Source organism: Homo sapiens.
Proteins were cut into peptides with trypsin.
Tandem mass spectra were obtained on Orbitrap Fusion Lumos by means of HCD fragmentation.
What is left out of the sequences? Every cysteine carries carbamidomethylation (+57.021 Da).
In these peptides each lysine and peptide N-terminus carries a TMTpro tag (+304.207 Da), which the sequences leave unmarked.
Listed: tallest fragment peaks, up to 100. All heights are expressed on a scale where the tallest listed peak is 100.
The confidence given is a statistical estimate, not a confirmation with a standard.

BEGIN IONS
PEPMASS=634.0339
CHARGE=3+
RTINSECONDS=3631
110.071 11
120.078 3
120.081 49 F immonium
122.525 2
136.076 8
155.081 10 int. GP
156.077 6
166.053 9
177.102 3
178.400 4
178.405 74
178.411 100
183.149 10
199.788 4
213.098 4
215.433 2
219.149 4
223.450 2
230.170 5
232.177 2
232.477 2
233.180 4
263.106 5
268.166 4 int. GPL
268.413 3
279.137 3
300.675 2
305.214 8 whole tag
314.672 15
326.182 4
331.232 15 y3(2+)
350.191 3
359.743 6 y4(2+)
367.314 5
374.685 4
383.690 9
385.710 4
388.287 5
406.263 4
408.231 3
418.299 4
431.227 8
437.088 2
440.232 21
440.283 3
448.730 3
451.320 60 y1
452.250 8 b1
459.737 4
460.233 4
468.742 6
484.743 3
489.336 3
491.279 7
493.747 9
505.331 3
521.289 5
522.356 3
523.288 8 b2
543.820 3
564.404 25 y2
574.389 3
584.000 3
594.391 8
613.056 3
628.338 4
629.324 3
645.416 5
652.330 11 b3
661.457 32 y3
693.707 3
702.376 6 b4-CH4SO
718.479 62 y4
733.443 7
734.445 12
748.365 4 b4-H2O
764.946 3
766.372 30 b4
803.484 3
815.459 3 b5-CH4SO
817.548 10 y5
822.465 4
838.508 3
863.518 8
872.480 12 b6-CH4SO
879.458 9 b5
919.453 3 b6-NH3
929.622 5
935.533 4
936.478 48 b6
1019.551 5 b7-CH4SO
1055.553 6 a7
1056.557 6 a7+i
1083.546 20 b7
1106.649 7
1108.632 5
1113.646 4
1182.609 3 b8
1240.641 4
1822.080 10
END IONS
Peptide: M[Oxidation]AENLGFVGPLK (0.99)
PTMs: oxidation on M1
Calculated monoisotopic mass: 1899.0785 Da
Intensity explained: 47%
Bond coverage: 11 of 11
Measured neutral mass: 1899.080 Da